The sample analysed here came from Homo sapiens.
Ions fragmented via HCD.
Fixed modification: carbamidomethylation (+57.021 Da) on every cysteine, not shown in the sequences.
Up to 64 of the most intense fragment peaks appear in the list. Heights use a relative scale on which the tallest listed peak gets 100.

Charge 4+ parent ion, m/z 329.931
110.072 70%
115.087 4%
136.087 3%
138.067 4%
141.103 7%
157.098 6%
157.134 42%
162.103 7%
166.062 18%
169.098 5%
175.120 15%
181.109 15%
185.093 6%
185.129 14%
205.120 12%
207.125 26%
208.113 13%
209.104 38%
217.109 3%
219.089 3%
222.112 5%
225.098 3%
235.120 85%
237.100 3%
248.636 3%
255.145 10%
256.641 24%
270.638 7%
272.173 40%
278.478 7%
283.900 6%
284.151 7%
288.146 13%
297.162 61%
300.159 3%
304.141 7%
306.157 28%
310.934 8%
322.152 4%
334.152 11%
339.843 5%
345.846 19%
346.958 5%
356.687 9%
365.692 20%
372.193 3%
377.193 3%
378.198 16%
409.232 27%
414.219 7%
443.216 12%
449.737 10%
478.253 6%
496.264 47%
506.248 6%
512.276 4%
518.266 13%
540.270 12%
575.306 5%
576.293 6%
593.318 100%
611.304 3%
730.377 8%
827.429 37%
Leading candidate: LAPHAPHPSHPR 99%
Modifications: none
Chemical formula: C59H89N21O14
Theoretical neutral mass: 1315.6898 Da
Source protein: Stromal interaction molecule 2 (STIM2, Q9P246)
Protein positions: 531-542
Taxon: Homo sapiens
Residues the ladder does not order: L1-A2
What each peak is: 175.120 (y1), 272.173 (y2), 409.232 (y3), 205.120 (y3++), 496.264 (y4), 248.636 (y4++), 593.318 (y5), 297.162 (y5++), 730.377 (y6), 365.692 (y6++), 827.429 (y7), 414.219 (y7++), 449.737 (y8++), 300.159 (y8+++), 518.266 (y9++), 345.846 (y9+++), 378.198 (y10+++), 283.900 (y10++++), 185.129 (b2), 255.145 (y2-NH3), 478.253 (y4-H2O), 575.306 (y5-H2O), 576.293 (y5-NH3), 356.687 (y6-H2O++), 157.134 (a2), 141.103 (internal AP-CO), 157.098 (internal PS-CO), 169.098 (internal AP), 181.109 (internal HA-CO), 185.093 (internal PS), 207.125 (internal PH-CO), 209.104 (internal HA), 225.098 (internal SH), 235.120 (internal PH), 304.141 (internal HPS-H2O), 306.157 (internal APH), 322.152 (internal HPS), 377.193 (internal APHA), 443.216 (internal HAPH), 540.270 (internal PHAPH), 110.072 (immonium H), 284.151 (y10++++ 13C)